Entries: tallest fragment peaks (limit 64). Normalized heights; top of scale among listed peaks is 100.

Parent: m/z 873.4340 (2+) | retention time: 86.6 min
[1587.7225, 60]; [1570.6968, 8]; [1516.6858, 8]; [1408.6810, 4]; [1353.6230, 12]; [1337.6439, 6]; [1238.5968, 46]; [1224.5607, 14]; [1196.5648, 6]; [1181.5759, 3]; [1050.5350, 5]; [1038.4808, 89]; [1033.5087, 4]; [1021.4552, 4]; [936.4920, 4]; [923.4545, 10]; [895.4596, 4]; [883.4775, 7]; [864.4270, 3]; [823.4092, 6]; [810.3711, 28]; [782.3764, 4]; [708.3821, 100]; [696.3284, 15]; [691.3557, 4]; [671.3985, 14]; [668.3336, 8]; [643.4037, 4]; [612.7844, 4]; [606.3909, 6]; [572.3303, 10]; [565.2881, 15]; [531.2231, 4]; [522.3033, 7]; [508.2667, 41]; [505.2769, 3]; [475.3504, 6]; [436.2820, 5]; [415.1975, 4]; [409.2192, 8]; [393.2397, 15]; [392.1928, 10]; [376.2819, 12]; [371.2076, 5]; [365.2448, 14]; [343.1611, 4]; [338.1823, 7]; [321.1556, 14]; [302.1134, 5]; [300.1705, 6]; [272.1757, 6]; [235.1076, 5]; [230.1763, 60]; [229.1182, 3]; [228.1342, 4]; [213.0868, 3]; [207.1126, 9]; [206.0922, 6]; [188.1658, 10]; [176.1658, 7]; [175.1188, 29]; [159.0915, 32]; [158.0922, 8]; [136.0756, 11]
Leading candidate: (+229.16)-YDGMNLDWLAYR (very high)
Formula: C77[13C]4H117N18[15N]O22S
Monoisotopic mass: 1744.8446 Da
Bond coverage: 11 of 11
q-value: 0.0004
From protein: Tryptophanase (tnaA, Q8XB34)
Fragment ions: 175.1188: y(1), 338.1823: y(2), 409.2192: y(3), 522.3033: y(4), 708.3821: y(5), 823.4092: y(6), 936.4920: y(7), 1050.5350: y(8), 1181.5759: y(9), 1238.5968: y(10), 1353.6230: y(11), 508.2667: b(2), 565.2881: b(3), 696.3284: b(4), 810.3711: b(5), 923.4545: b(6), 1038.4808: b(7), 1224.5607: b(8), 1337.6439: b(9), 1408.6810: b(10), 158.0922: y(1)-NH3, 321.1556: y(2)-NH3, 392.1928: y(3)-NH3, 505.2769: y(4)-NH3, 691.3557: y(5)-NH3, 1033.5087: y(8)-NH3, 1021.4552: b(7)-NH3, 895.4596: a(6), 1196.5648: a(8), 864.4270: prec-H2O++, 207.1126: internal AY-CO, 228.1342: internal NL, 229.1182: internal LD, 235.1076: internal AY, 272.1757: internal WL-CO, 300.1705: internal WL, 302.1134: internal DW, 343.1611: internal NLD, 371.2076: internal WLA, 415.1975: internal LDW, 136.0756: imm Y, 159.0915: imm W

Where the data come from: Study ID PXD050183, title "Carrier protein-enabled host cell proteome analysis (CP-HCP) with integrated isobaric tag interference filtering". Origin (species): Escherichia coli. Conditions of this sample: strain: DH5-alpha; material: cell lysate digest; medium: LB broth. The protein sample was treated with trypsin for digestion. Data were collected with HCD fragmentation on Orbitrap Fusion.